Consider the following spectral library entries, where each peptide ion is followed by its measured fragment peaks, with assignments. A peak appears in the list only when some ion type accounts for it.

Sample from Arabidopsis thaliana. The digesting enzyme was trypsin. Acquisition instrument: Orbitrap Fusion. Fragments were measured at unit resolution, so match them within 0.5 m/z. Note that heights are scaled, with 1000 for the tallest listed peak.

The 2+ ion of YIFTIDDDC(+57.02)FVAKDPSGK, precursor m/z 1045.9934
129.2 | 229 (y1-18)
187.2 | 371 (y2-17)
204.2 | 222 (y2)
249.2 | 569 (a2)
277.2 | 612 (b2)
388.2 | 1000 (y4)
503.3 | 336 (y5)
507.3 | 255 (b4-18)
525.4 | 225 (b4)
702.4 | 307 (y7)
753.5 | 265 (b6)
801.6 | 236 (y8)
908.2 | 806 (y16^2)
1037.3 | 667 (precursor-18^2)
1108.7 | 291 (y10)
1290.5 | 191 (b10)
1338.8 | 252 (y12)
1453.8 | 486 (y13)
1454.8 | 361 (y13 isotope)
Posterior probability: 99%